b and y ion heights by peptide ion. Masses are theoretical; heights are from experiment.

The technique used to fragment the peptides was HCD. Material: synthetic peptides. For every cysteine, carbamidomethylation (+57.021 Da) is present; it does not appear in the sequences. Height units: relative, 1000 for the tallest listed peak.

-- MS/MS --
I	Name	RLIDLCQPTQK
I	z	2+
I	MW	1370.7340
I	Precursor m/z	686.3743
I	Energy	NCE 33
ProductMz	relative abundance	assignment
899.477	1000	b7
498.303	550	b4
771.418	420	b6
473.272	350	y4
611.388	320	b5
1097.577	230	b9
147.113	140	y1
1225.636	130	b10
275.171	120	y2
386.213	120	b6++
383.277	90	b3
874.445	90	y7
376.219	60	y3
306.197	50	b5++
549.292	30	b9++
761.361	30	y6
989.472	30	y8
270.192	20	b2

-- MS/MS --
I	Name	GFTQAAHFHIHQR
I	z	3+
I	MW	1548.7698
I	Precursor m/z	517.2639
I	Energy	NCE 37
ProductMz	relative abundance	assignment
690.379	1000	y5
837.448	845	y6
440.236	732	y3
553.320	578	y4
487.757	451	y7++
558.794	451	y9++
673.347	380	y11++
175.119	282	y1
205.097	282	b2
523.276	253	y8++
974.507	253	y7
303.178	225	y2
419.228	155	y6++
1045.544	155	y8
1116.581	127	y9
345.693	113	y5++
622.823	85	y10++
220.622	70	y3++
306.145	70	b3
277.164	42	y4++

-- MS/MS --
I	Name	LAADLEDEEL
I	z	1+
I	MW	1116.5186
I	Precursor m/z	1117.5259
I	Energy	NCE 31
ProductMz	relative abundance	assignment
371.193	1000	b4
185.128	360	b2
728.346	230	b7
484.277	220	b5
613.319	170	b6
256.166	120	b3
857.389	100	b8
261.145	60	y2
986.431	60	b9
132.102	40	y1

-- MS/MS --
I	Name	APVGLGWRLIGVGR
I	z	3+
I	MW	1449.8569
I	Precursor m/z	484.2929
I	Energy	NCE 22
ProductMz	relative abundance	assignment
592.357	1000	y11++
641.891	909	y12++
507.304	318	y9++
169.097	182	b2
690.417	182	y13++
563.846	136	y10++
268.166	91	b3
388.230	45	y4
438.271	45	b5

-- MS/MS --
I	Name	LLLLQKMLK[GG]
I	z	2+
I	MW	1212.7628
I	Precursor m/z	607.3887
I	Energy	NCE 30
ProductMz	relative abundance	assignment
227.175	1000	b2
261.156	730	y1
874.518	580	y6
761.434	560	y5
987.602	540	y7
340.259	280	b3
633.375	260	y4
374.240	200	y2
505.280	190	y3

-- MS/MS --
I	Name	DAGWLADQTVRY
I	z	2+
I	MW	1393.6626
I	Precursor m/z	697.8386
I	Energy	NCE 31
ProductMz	relative abundance	assignment
852.421	1000	y7
965.505	900	y8
781.384	360	y6
666.357	300	y5
430.172	260	b4
187.071	130	b2
338.182	130	y2
538.298	90	y4
1208.606	90	y10
543.256	80	b5
244.093	70	b3
437.251	60	y3
1151.584	50	y9
576.296	30	y9++
614.293	30	b6
483.256	20	y8++

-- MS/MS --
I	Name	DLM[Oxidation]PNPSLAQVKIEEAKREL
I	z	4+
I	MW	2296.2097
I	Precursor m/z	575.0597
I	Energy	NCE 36
ProductMz	relative abundance	assignment
855.991	1000	y15++
229.118	290	b2
570.996	260	y15+++
707.407	250	y12++
376.154	200	b3
807.465	190	y14++
763.949	160	y13++
874.463	160	y7
641.362	150	y17+++
913.013	150	y16++
987.547	140	y8
558.325	100	y9++
1115.642	100	y9
308.692	90	y5++
607.859	90	y10++
471.940	80	y12+++
616.378	80	y5
671.888	80	y11++
745.420	80	y6
132.102	70	y1
417.246	60	y3
494.277	60	y8++
545.341	40	y4
609.011	40	y16+++
690.373	40	y18+++
1214.710	40	y10
538.646	20	y14+++
1342.769	20	y11

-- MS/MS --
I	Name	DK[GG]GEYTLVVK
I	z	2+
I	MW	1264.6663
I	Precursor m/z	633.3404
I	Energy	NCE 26
ProductMz	relative abundance	assignment
908.509	1000	y8
358.172	270	b2
575.827	270	y9++
246.181	160	y2
722.445	150	y6
1020.500	120	b8
147.113	100	y1
851.487	90	y7
1119.568	70	b9
345.250	60	y3
559.381	60	y5
921.431	60	b7
458.334	40	y4
544.236	40	b4
415.194	30	b3
707.299	20	b5
808.347	20	b6

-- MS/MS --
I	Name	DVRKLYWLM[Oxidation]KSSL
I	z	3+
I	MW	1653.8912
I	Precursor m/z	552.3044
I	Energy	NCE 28
ProductMz	relative abundance	assignment
481.266	1000	b7++
581.296	1000	y5
694.380	1000	y6
762.406	1000	b12++
388.227	667	b6++
675.374	667	b10++
132.102	333	y1
219.134	333	y2
537.808	333	b8++
718.890	333	b11++
775.446	333	b6

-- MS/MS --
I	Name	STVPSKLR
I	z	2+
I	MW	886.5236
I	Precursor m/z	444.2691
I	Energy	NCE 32
ProductMz	relative abundance	assignment
600.383	1000	y5
300.695	280	y5++
189.087	150	b2
503.330	110	y4
699.451	110	y6
175.119	80	y1
350.229	40	y6++
416.298	20	y3
288.203	10	y2

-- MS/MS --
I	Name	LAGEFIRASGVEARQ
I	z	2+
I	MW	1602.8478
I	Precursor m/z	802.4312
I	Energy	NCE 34
ProductMz	relative abundance	assignment
374.215	1000	y3
147.076	636	y1
729.397	455	b14++
1230.648	455	b12
817.416	364	y8
617.339	273	y11++
185.128	182	b2
242.150	182	b3
371.193	182	b4
746.379	182	y7
518.261	91	b5
659.347	91	y6
787.446	91	b7
1101.605	91	b11

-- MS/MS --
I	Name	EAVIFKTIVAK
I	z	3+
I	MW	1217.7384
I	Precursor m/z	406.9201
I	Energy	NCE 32
ProductMz	relative abundance	assignment
531.350	1000	y5
659.445	730	y6
218.150	720	y2
403.760	650	y7++
147.113	620	y1
317.218	590	y3
806.513	490	y7
460.302	370	y8++
430.302	240	y4
330.226	190	y6++
395.229	130	b7++
201.087	110	b2
509.837	60	y9++
300.155	40	b3
919.598	40	y8
159.113	20	y3++
545.355	20	y10++

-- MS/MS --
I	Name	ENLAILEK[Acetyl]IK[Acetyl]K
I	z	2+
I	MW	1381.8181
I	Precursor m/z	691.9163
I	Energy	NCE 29
ProductMz	relative abundance	assignment
842.535	1000	y6
955.619	780	y7
729.451	500	y5
244.093	460	b2
1026.656	460	y8
357.177	420	b3
428.214	310	b4
600.408	240	y4
541.298	150	b5
1139.740	90	y9
147.113	30	y1
783.425	30	b7

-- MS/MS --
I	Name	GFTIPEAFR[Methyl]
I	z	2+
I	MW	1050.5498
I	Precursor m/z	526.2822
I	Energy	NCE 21
ProductMz	relative abundance	assignment
633.336	1000	y5
306.145	220	b3
317.171	110	y5++
419.229	90	b4
847.467	70	y7
746.420	50	y6
205.097	40	b2
373.713	30	y6++
424.237	10	y7++